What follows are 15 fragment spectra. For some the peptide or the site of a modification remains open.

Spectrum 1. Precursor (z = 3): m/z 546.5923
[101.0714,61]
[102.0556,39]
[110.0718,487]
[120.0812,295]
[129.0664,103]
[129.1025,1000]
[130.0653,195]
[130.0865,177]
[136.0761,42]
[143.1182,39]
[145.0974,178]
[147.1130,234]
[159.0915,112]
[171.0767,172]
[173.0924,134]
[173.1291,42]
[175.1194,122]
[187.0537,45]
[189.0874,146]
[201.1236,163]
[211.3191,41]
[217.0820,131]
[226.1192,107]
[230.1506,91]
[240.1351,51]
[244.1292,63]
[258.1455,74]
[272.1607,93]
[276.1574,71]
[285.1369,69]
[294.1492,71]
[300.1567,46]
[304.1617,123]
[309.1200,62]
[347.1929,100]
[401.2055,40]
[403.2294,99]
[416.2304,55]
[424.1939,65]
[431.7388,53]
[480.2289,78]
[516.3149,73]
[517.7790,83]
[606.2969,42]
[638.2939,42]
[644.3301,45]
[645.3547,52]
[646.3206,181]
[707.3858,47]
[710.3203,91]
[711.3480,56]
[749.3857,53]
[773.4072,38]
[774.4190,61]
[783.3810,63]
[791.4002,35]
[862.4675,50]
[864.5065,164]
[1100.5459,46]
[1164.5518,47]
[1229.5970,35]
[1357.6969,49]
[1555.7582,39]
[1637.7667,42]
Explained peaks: 147.1130 is y1 +K, 294.1492 is y2 +M(+15.99), 480.2289 is y3 +W, 710.3203 is y5 +TE, 424.1939 is y6^2 +H, 1164.5518 is y9 +GIF, 711.3480 is y11^2 +KE, 217.0820 is b2 +TD, 173.0924 is b3^2 +K, 644.3301 is b6 +EGI, 791.4002 is b7 +F, 129.1025 is y1-H2O, 130.0865 is y1-NH3, 230.1506 is y2-CH4SO, 416.2304 is y3-CH4SO, 646.3206 is y5-CH4SO, 783.3810 is y6-CH4SO, 1229.5970 is y10-CH4SO, 638.2939 is y10-H2O^2, 1357.6969 is y11-CH4SO, 189.0874 is a2, 1637.7667 is parent, 300.1567 is int(EGI), 102.0556 is immonium E, 110.0718 is immonium H, 120.0812 is immonium F, 159.0915 is immonium W
Possible sequences:
- TDKEGIFHTEWM(+15.99)K (very high, 99%)
Elemental formula: C73H108N18O23S
Precursor error: -0.3 ppm
Matched intensity: 57%
Protein match: 6-phosphogluconate dehydrogenase, NADP(+)-dependent, decarboxylating (gndA, P80859)
Position in protein: 457-469
Protein's organism: Bacillus subtilis
Residues the ladder does not order: T1-D2, G5-I6, T9-E10

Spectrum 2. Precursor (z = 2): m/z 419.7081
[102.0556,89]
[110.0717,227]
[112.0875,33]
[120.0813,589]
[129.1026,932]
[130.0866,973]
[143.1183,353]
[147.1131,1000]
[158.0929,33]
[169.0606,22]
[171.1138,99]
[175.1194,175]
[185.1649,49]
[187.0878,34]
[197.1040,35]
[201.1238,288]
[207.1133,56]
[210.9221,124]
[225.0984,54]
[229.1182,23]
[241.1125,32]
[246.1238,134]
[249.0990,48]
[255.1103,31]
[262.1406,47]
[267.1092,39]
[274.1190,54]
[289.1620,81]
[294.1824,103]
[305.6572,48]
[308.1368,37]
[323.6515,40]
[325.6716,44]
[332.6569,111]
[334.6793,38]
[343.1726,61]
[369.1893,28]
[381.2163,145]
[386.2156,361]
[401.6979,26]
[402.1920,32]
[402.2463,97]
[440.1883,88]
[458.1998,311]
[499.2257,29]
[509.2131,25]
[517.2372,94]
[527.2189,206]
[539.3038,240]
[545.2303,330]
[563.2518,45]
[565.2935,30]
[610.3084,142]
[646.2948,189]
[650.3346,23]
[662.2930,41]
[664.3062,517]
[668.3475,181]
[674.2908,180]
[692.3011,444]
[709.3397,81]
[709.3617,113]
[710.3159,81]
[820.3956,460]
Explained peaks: 147.1131 is y1 +K, 294.1824 is y2 +F, 381.2163 is y3 +S, 709.3617 is y6 +GRD, 343.1726 is b3 +EGR, 458.1998 is b4 +D, 545.2303 is b5 +S, 692.3011 is b6 +F, 129.1026 is y1-H2O, 130.0866 is y1-NH3, 169.0606 is b2-H2O, 440.1883 is b4-H2O, 527.2189 is b5-H2O, 674.2908 is b6-H2O, 102.0556 is a1, 517.2372 is a5, 664.3062 is a6, 112.0875 is immonium R-NH3, 120.0813 is immonium F
Possible sequences:
- EGRDSFK (very high, 98%)
Elemental formula: C35H55N11O13
Precursor error: +4.2 ppm
Matched intensity: 58%
Protein match: 1,4-dihydroxy-2-naphthoyl-CoA synthase (menB, P23966)
Position in protein: 251-257
Protein's organism: Bacillus subtilis
Residues the ladder does not order: G2-R3

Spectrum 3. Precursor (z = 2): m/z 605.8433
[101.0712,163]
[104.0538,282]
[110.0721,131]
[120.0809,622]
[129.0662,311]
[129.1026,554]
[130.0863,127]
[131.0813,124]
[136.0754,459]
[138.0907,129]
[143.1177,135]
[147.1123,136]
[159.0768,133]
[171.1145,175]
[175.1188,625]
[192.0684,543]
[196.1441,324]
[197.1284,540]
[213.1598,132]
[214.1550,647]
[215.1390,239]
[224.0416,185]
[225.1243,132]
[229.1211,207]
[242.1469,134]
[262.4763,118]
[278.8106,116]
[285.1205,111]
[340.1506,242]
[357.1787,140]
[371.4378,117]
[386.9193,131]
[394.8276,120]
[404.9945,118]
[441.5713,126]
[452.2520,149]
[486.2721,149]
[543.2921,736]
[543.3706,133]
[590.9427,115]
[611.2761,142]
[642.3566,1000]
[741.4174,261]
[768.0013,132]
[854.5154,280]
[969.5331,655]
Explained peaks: 147.1123 is y1 +K, 741.4174 is y6, 854.5154 is y7 +L, 357.1787 is b3 +NEI, 129.1026 is y1-H2O, 130.0863 is y1-NH3, 340.1506 is b3-NH3, 452.2520 is b4-H2O, 110.0721 is immonium H
Possible sequences:
- NEILSLKHEK (high, 90%)
Elemental formula: C53H91N15O17
Precursor error: +0.3 ppm
Matched intensity: 16%
Protein match: Uncharacterized protein (HIR78_11325, A0A6M3ZCL4)
Position in protein: 200-209
Protein's organism: Bacillus subtilis
Residues the ladder does not order: N1-I3, S5-E9

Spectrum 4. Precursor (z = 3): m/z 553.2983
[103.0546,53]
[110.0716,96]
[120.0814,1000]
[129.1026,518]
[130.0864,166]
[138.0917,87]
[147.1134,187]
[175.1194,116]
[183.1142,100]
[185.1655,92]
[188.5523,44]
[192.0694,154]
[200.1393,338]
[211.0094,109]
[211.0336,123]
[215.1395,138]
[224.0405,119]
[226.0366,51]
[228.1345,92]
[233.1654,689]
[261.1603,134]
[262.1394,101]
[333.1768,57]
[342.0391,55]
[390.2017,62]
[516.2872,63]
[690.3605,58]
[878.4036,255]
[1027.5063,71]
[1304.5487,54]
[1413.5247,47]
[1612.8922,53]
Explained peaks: 147.1134 is y1 +K, 262.1394 is y2 +D, 333.1768 is y3 +A, 1027.5063 is y9, 261.1603 is b2 +FI, 390.2017 is b3 +E, 129.1026 is y1-H2O, 130.0864 is y1-NH3, 690.3605 is b12-NH3^2, 233.1654 is a2, 110.0716 is immonium H, 120.0814 is immonium F
Possible sequences:
- FIEIKDEHTVLADK (high, 90%)
Elemental formula: C75H120N18O24
Precursor error: +0.5 ppm
Matched intensity: 59%
Protein match: Nuclease SbcCD subunit C (sbcC, O06714)
Position in protein: 111-124
Protein's organism: Bacillus subtilis
Residues the ladder does not order: F1-I2, I4-K5, D6-L11

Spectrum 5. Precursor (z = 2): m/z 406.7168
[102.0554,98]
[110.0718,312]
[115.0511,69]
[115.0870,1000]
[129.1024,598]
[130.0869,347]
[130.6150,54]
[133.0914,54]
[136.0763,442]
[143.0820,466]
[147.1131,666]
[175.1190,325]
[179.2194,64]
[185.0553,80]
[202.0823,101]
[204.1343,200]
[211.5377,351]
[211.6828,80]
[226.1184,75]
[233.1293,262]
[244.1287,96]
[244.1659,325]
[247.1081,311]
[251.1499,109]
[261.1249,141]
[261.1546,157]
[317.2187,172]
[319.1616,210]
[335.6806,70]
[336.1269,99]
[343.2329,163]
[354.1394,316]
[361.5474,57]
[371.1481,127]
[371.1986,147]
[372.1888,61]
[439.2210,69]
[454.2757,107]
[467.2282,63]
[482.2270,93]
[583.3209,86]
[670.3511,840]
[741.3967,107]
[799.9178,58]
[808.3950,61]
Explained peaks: 147.1131 is y1 +K, 204.1343 is y2 +G, 317.2187 is y3 +L, 454.2757 is y4 +H, 583.3209 is y5 +E, 670.3511 is y6 +S, 335.6806 is y6^2, 741.3967 is y7 +A, 371.1986 is y7^2, 143.0820 is b2 +AA, 129.1024 is y1-H2O, 130.0869 is y1-NH3, 115.0870 is a2, 251.1499 is int(HL), 354.1394 is int(SEH), 467.2282 is int(SEHL), 102.0554 is immonium E, 110.0718 is immonium H
Possible sequences:
- AASEHLGK (very high, 99%)
Elemental formula: C34H57N11O12
Precursor error: +0.3 ppm
Matched intensity: 59%
Protein match: 3'-5' exonuclease DinG (dinG, P54394)
Position in protein: 470-477
Protein's organism: Bacillus subtilis
Residues the ladder does not order: none

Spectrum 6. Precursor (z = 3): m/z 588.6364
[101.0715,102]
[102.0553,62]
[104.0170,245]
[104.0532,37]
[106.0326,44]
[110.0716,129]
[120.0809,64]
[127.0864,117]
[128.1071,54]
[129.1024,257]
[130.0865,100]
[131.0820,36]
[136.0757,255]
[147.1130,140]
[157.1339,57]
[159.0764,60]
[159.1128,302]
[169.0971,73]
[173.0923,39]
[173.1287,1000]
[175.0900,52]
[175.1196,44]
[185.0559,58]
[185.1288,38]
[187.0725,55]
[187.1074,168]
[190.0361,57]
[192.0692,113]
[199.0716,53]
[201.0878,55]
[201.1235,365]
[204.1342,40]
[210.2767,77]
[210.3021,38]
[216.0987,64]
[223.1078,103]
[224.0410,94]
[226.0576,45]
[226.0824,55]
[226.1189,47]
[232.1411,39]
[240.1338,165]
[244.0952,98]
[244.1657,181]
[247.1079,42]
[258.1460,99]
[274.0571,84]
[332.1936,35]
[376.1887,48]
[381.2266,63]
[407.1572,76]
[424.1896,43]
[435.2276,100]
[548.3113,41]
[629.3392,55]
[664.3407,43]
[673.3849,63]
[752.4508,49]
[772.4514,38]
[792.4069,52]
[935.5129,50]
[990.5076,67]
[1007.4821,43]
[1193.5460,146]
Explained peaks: 147.1130 is y1 +K, 244.1657 is y2 +P, 381.2266 is y3 +H, 629.3392 is y5 +TF, 792.4069 is y6 +Y, 1007.4821 is y8 +NT, 1193.5460 is y10 +GE, 201.1235 is b2 +TV, 129.1024 is y1-H2O, 130.0865 is y1-NH3, 173.1287 is a2, 240.1338 is int(VSA-H2O), 258.1460 is int(VSA), 102.0553 is immonium E, 110.0716 is immonium H, 120.0809 is immonium F, 136.0757 is immonium Y
Possible sequences:
- TVVSALGENTYTFHPK (very high, 99%)
Elemental formula: C80H122N20O25
Precursor error: -0.9 ppm
Matched intensity: 49%
Protein match: Citrate synthase 1 (citA, P39119)
Position in protein: 96-111
Protein's organism: Bacillus subtilis
Residues the ladder does not order: T1-V2, V3-L6, G7-E8, N9-T10, T12-F13

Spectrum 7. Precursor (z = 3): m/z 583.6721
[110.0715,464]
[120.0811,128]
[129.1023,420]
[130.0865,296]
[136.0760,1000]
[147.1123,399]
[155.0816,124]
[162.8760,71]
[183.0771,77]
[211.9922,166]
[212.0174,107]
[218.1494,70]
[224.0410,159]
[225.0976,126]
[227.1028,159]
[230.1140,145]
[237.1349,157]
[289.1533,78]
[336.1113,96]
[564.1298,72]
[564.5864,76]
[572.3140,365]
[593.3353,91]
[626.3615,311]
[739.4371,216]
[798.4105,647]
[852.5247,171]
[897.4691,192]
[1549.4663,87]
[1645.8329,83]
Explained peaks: 147.1123 is y1 +K, 218.1494 is y2 +A, 626.3615 is y6, 739.4371 is y7 +I, 852.5247 is y8 +L, 572.3140 is b6, 798.4105 is b8 +PE, 897.4691 is b9 +V, 129.1023 is y1-H2O, 130.0865 is y1-NH3, 225.0976 is int(SH), 227.1028 is int(PE), 110.0715 is immonium H
Possible sequences:
- RLAGSSPEVLISHIAAK (high, 90%)
Elemental formula: C77H133N23O23
Precursor error: +0.0 ppm
Matched intensity: 59%
Protein match: Uncharacterized protein YwcH (ywcH, P39606)
Position in protein: 50-66
Protein's organism: Bacillus subtilis
Residues the ladder does not order: R1-S6, P7-E8, S12-A15

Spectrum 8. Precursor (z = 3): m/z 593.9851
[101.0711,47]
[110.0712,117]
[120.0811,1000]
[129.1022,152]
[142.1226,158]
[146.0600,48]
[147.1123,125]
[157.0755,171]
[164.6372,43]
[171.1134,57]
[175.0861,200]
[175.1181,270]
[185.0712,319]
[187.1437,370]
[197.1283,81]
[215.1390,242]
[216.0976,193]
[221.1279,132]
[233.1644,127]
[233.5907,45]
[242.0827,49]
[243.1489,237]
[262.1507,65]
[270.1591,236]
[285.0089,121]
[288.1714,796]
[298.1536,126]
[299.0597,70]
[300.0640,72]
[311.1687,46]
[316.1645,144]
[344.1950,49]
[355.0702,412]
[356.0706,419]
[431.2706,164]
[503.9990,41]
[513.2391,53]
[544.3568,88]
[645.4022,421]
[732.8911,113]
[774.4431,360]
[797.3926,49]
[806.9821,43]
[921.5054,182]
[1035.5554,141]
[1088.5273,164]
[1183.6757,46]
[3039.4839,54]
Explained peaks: 175.1181 is y1 +R, 243.1489 is b2 +KN, 344.1950 is b3 +T, 101.0711 is immonium Q
Possible sequences:
- KNTVDLLGVNYYQPR (low, 60%)

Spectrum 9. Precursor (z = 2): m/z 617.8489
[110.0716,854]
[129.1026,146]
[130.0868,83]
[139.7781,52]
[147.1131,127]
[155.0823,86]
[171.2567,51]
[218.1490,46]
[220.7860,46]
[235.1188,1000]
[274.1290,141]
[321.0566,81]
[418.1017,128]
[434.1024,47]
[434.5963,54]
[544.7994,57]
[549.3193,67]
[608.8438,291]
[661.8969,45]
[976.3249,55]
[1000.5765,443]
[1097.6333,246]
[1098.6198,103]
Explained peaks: 147.1131 is y1 +K, 218.1490 is y2 +A, 1000.5765 is y9, 1097.6333 is y10 +P, 549.3193 is y10^2, 235.1188 is b2 +HP, 544.7994 is b10^2, 129.1026 is y1-H2O, 130.0868 is y1-NH3, 274.1290 is b3-H2O, 608.8438 is parent-H2O^2, 155.0823 is int(PG), 110.0716 is immonium H
Possible sequences:
- HPGIVERVEAK (high, 90%)
Elemental formula: C54H91N17O16
Precursor error: +0.2 ppm
Matched intensity: 84%
Protein match: DNA-directed RNA polymerase subunit beta (rpoB, P37870)
Position in protein: 678-688
Protein's organism: Bacillus subtilis
Residues the ladder does not order: G3-E9

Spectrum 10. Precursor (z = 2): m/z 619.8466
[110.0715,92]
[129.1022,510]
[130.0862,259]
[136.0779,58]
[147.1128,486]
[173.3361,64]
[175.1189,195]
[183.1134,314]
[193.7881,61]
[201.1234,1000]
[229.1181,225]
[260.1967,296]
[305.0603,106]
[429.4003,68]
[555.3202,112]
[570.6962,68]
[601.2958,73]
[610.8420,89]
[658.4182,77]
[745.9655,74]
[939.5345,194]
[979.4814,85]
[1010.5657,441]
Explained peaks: 147.1128 is y1 +K, 260.1967 is y2 +I, 658.4182 is y5 +RLE, 939.5345 is y8 +GSH, 1010.5657 is y9 +A, 555.3202 is y10^2 +V, 229.1181 is b2 +EV, 979.4814 is b9, 129.1022 is y1-H2O, 130.0862 is y1-NH3, 201.1234 is a2, 610.8420 is parent-H2O^2, 110.0715 is immonium H
Possible sequences:
- EVAGSHRLEIK (very high, 99%)
Elemental formula: C53H91N17O17
Precursor error: +0.6 ppm
Matched intensity: 78%
Protein match: Probable ATP-dependent helicase YpvA (ypvA, P50831)
Position in protein: 319-329
Protein's organism: Bacillus subtilis
Residues the ladder does not order: G4-H6, R7-E9

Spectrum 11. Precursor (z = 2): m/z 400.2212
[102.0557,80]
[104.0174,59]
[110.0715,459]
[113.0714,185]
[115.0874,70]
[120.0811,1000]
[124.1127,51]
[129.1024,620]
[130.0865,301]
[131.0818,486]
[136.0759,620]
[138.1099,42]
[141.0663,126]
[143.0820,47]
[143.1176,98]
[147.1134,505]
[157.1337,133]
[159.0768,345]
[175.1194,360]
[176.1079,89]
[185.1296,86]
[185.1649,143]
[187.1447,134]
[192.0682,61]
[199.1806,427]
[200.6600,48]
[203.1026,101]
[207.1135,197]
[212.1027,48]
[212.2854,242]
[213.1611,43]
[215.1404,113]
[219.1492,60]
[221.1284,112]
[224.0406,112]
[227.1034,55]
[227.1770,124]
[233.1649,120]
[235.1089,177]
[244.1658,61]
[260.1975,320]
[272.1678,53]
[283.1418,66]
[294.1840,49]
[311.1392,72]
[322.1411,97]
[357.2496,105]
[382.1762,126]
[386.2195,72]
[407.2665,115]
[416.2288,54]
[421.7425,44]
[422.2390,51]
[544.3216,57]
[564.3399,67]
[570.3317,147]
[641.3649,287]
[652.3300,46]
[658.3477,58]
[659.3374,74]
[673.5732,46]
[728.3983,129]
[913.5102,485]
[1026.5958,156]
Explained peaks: 147.1134 is y1 +K, 260.1975 is y2 +L, 407.2665 is y3 +F, 570.3317 is y4 +Y, 641.3649 is y5 +A, 728.3983 is y6 +S, 159.0768 is b2 +AS, 129.1024 is y1-H2O, 130.0865 is y1-NH3, 141.0663 is b2-H2O, 212.1027 is b3-H2O, 131.0818 is a2, 207.1135 is int(AY-CO), 235.1089 is int(AY), 311.1392 is int(YF), 322.1411 is int(SAY), 382.1762 is int(AYF), 120.0811 is immonium F, 136.0759 is immonium Y
Possible sequences:
- ASAYFLK (very high, 99%)
Elemental formula: C39H58N8O10
Precursor error: +0.3 ppm
Matched intensity: 52%
Protein match: Regulatory protein RapF (rapF, P71002)
Position in protein: 356-362
Protein's organism: Bacillus subtilis
Residues the ladder does not order: none

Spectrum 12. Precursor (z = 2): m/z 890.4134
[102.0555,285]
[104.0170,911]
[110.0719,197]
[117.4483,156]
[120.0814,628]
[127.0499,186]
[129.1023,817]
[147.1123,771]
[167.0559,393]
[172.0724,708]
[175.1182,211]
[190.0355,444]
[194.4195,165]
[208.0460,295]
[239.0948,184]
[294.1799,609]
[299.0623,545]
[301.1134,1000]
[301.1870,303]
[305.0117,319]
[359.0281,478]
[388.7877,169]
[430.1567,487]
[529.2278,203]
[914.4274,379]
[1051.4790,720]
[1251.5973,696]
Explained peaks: 147.1123 is y1 +K, 294.1799 is y2 +F, 914.4274 is y7, 1051.4790 is y8 +H, 1251.5973 is y10 +SL, 172.0724 is b2 +NG, 301.1134 is b3 +E, 430.1567 is b4 +E, 529.2278 is b5 +V, 129.1023 is y1-H2O, 102.0555 is immonium E, 110.0719 is immonium H, 120.0814 is immonium F
Possible sequences:
- NGEEVSLHNFTEEFK (very high, 99%)
Elemental formula: C78H114N20O28
Precursor error: +0.6 ppm
Matched intensity: 61%
Protein match: Uncharacterized protein YqxJ (yqxJ, P24809)
Position in protein: 67-81
Protein's organism: Bacillus subtilis
Residues the ladder does not order: N1-G2, S6-L7, N9-E13

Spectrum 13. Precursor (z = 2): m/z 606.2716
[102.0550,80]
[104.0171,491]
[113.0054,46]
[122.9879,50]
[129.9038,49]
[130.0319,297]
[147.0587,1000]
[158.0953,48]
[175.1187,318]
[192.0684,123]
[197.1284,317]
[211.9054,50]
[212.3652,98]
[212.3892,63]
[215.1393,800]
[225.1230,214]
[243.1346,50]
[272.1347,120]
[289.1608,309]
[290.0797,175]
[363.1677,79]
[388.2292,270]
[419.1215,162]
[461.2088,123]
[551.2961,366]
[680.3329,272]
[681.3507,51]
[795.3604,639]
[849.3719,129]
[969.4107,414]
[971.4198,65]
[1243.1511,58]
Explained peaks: 175.1187 is y1 +R, 289.1608 is y2 +N, 388.2292 is y3 +V, 551.2961 is y4 +Y, 680.3329 is y5 +E, 795.3604 is y6 +D, 969.4107 is y7 +C[+71.0371], 243.1346 is b2 +EL, 158.0953 is y1-NH3, 272.1347 is y2-NH3, 225.1230 is b2-H2O, 102.0550 is a1, 215.1393 is a2, 290.0797 is int(C[+71.0371]D), 419.1215 is int(C[+71.0371]DE)
Possible sequences:
- ELC[+71.0371]DEYVNR (high, 90%)
Protein match: Phosphoglucosamine mutase (glmM, O34824)
Position in protein: 428-436
Protein's organism: Bacillus subtilis

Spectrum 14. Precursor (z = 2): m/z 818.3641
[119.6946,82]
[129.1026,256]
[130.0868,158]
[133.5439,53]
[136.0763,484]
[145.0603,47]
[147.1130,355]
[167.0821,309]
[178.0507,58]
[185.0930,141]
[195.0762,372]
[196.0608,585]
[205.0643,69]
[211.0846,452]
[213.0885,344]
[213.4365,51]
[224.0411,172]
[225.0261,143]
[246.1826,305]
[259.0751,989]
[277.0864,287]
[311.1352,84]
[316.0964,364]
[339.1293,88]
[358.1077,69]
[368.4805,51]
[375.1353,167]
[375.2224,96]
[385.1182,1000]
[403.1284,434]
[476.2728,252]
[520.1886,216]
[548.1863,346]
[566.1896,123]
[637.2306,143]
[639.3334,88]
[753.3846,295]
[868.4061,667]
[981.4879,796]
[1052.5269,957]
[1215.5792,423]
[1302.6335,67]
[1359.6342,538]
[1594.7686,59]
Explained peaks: 147.1130 is y1 +K, 246.1826 is y2 +V, 375.2224 is y3 +E, 476.2728 is y4 +T, 639.3334 is y5 +Y, 753.3846 is y6 +N, 868.4061 is y7 +D, 981.4879 is y8 +L, 1052.5269 is y9 +A, 1215.5792 is y10 +Y, 1302.6335 is y11 +S, 1359.6342 is y12 +G, 277.0864 is b2 +EM(+15.99), 129.1026 is y1-H2O, 130.0868 is y1-NH3, 213.0885 is b2-CH4SO, 259.0751 is b2-H2O, 316.0964 is b3-H2O, 403.1284 is b4-H2O, 566.1896 is b5-H2O, 637.2306 is b6-H2O, 145.0603 is int(GS), 205.0643 is int(M(+15.99)G), 136.0763 is immonium Y
Possible sequences:
- EM(+15.99)GSYALDNYTEVK (very high, 99%)
Elemental formula: C70H106N16O27S
Precursor error: +0.1 ppm
Matched intensity: 65%
Protein match: Putative aldehyde dehydrogenase DhaS (dhaS, O34660)
Position in protein: 474-487
Protein's organism: Bacillus subtilis
Residues the ladder does not order: E1-M2

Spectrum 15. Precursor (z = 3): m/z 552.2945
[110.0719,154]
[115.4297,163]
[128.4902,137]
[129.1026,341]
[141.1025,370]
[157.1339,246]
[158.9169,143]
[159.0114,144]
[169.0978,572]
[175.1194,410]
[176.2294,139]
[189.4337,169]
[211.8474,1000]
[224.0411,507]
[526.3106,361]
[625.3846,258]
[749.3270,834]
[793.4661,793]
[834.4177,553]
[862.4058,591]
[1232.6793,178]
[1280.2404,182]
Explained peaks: 175.1194 is y1 +R, 526.3106 is y4 +TIH, 625.3846 is y5 +V, 793.4661 is y7 +PA, 749.3270 is b7, 862.4058 is b8 +L, 834.4177 is a8, 141.1025 is int(PA-CO), 169.0978 is int(PA), 110.0719 is immonium H
Possible sequences:
- RMSESTGLPAVTIHR (high, 90%)
Elemental formula: C69H119N23O22S
Precursor error: -0.2 ppm
Matched intensity: 59%
Protein match: ATP-dependent RecD2 DNA helicase (recD2, O34481)
Position in protein: 417-431
Protein's organism: Bacillus subtilis
Residues the ladder does not order: R1-G7, P9-A10, T12-H14

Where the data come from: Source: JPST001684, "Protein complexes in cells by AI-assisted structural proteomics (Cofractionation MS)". The sample was sourced from Bacillus subtilis subsp. subtilis str. 168. The sample was digested using trypsin. The peptides were measured on Q Exactive.